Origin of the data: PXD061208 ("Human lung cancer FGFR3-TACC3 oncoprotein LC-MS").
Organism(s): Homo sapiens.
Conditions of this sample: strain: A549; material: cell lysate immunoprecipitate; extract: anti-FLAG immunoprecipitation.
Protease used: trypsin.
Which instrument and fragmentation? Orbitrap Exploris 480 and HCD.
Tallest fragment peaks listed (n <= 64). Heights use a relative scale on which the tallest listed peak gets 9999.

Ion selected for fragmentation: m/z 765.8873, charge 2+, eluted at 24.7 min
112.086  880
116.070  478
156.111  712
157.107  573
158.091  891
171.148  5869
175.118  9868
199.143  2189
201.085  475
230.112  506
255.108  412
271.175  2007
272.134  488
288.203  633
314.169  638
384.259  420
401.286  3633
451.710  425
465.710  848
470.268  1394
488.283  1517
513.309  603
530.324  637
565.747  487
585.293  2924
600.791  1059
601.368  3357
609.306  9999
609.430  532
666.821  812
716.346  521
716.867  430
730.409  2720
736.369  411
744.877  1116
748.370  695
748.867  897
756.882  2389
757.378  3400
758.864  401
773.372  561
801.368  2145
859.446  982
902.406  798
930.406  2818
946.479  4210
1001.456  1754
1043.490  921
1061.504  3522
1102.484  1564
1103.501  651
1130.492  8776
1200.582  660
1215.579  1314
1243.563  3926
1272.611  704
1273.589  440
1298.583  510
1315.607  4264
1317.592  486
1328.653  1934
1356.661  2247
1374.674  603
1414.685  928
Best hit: VVDRDSEEAEIIR
Confidence: 0.99
Runners-up: nothing close
Modified residues: none; Chemical formula: C63H107N19O25; Calculated mass: 1529.7686 Da; Error: -5.6 ppm; Share of listed intensity explained: 88%; Bond coverage: 12 of 12; From protein: Poly [ADP-ribose] polymerase 1 (PARP1, P09874); Location: 803-815; Taxon: Homo sapiens; Measured neutral mass: 1529.760 Da
Interpreted peaks: 112.09 immonium R-NH3, 157.11 y1-H2O, 158.09 y1-NH3, 171.15 a2, 175.12 y1, 199.14 b2, 201.09 internal EA, 271.18 y2-NH3, 272.13 internal DR, 288.20 y2, 314.17 b3, 384.26 y3-NH3, 401.29 y3, 465.71 b8^2+, 470.27 b4, 513.31 y4-NH3, 530.32 y4, 565.75 b10^2+, 585.29 b5, 600.79 y10-NH3^2+, 601.37 y5, 609.31 y10^2+, 666.82 y11^2+, 716.35 y12^2+, 730.41 y6, 756.88 prec-H2O^2+, 757.38 prec-NH3^2+, 773.37 a7, 801.37 b7, 859.45 y7, 930.41 b8, 946.48 y8, 1001.46 b9, 1043.49 y9-H2O, 1061.50 y9, 1130.49 b10, 1200.58 y10-NH3, 1215.58 a11, 1243.56 b11, 1315.61 y11-NH3, 1328.65 a12, 1356.66 b12, 1414.69 y12-NH3